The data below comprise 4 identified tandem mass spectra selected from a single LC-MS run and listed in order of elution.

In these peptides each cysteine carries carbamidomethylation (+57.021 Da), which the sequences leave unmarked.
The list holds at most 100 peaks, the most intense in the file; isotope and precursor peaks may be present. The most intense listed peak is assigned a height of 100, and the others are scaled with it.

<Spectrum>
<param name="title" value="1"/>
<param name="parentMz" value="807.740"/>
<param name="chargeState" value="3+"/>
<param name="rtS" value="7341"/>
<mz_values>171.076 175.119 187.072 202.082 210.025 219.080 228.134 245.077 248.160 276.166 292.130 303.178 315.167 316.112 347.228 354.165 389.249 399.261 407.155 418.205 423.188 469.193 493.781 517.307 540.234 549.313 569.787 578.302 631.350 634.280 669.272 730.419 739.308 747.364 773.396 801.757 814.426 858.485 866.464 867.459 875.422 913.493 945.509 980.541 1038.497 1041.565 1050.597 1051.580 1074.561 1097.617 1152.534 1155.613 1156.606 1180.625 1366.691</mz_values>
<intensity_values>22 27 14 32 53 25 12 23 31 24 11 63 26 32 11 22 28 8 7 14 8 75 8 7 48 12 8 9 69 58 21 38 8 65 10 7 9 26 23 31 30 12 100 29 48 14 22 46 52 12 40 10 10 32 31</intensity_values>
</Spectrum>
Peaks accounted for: y1 175.119 | b2 202.082 | y2 303.178 | b3 315.167 | y3 418.205 | b10-NH3^2 569.787 | b10^2 578.302 | y5 634.280 | y6 747.364 | b13^2 773.396 | b7 814.426 | y7 875.422 | b8 913.493 | y8 1038.497 | b9 1041.565 | y9 1152.534 | b10 1155.613 | b10 isotope 1156.606
Proposed peptide: NSLLEKEVQNLNYQLTDDQR at M+1 - firm, 98%
Modifications: none; Formula: C102H166N30O38

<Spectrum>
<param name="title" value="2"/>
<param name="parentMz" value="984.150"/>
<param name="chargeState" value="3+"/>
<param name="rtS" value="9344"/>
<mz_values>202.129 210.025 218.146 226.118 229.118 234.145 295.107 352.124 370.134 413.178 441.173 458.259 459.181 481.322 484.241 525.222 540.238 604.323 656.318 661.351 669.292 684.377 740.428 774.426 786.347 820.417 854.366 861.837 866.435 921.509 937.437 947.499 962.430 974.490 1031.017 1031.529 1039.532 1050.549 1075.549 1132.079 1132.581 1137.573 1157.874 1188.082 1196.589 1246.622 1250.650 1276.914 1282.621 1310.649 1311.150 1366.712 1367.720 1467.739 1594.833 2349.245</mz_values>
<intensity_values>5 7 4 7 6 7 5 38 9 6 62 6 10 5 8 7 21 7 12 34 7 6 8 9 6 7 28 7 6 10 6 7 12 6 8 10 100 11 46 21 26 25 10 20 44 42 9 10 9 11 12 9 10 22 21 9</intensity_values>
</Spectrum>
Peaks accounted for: int. VE 229.118 | y2 234.145 | b5-H2O 370.134 | b6-H2O 441.173 | y4-H2O 458.259 | b6 459.181 | int. PSADI 484.241 | b7-H2O 540.238 | y5 604.323 | y6 661.351 | b8-H2O 669.292 | y7 774.426 | b10-H2O 854.366 | y8 921.509 | y17^2 947.499 | y19-NH3^2 1031.017 | y19^2 1039.532 | y9 1050.549 | y21^2 1132.079 | y21^2 isotope 1132.581 | y10 1137.573 | y22-NH3^2 1188.082 | y22^2 1196.589 | y11 1250.650 | y14 1594.833
Proposed peptide: EGGSGAVENAPSADIKTDLSEFLGQELSK at M+1 - firm, 99%
Modifications: none; Formula: C125H201N33O49

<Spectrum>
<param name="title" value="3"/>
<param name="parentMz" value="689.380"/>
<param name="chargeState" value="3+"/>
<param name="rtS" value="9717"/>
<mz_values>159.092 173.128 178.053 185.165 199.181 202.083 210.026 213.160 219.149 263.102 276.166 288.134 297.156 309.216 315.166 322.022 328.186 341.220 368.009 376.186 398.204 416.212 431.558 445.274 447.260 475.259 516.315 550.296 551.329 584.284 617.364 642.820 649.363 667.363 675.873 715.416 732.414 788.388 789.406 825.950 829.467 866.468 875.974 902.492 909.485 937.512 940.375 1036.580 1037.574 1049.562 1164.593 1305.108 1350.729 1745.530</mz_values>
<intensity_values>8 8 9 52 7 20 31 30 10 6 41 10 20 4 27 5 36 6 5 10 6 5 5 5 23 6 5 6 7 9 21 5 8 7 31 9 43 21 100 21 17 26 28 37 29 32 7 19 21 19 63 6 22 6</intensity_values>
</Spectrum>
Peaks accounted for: W immonium 159.092 | b2 202.083 | y4^2 276.166 | b3-H2O 297.156 | b3 315.166 | b4-H2O 398.204 | b4 416.212 | y4 551.329 | b5-H2O 584.284 | y13-NH3^2 667.363 | y13^2 675.873 | y14^2 732.414 | y7 866.468 | y16^2 875.974 | y8 937.512 | y9 1036.580 | y13 1350.729
Proposed peptide: NSLTWIGGSIVASLDTFRK at M+1 - firm, 99%
Modifications: none; Formula: C93H149N25O28

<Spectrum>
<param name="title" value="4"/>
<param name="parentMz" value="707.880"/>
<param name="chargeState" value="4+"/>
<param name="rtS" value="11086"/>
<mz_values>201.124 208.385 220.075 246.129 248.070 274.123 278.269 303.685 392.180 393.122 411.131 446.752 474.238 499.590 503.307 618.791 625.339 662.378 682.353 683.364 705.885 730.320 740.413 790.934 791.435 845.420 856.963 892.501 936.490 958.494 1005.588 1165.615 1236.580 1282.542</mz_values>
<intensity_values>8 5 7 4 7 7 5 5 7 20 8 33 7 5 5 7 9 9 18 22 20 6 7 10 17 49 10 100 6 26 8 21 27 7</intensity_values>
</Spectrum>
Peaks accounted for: int. LS 201.124 | int. LC-CO 246.129 | int. LC 274.123 | int. IYD 392.180 | y8^2 446.752 | int. LSLC 474.238 | b10^2 618.791 | y5 625.339 | b6 682.353 | y12^2 683.364 | b7 845.420 | y8 892.501 | b8 958.494 | y9 1005.588 | y10 1165.615 | b10 1236.580
Proposed peptide: KPNDLNYIYDILSLCLPGLHELAR at M+1 - good, 90%
Modifications: only the fixed ones; Formula: C128H203N33O37S

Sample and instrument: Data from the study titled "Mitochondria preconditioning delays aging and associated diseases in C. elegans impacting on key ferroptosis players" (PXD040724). Biological source: Caenorhabditis elegans. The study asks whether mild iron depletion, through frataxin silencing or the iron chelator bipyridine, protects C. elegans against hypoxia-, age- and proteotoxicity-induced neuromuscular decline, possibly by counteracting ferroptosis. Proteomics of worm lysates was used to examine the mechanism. Sample details: material: whole worms; extract: tryptic digest of worm lysate. The digesting enzyme was trypsin. Source instrument: Q Exactive.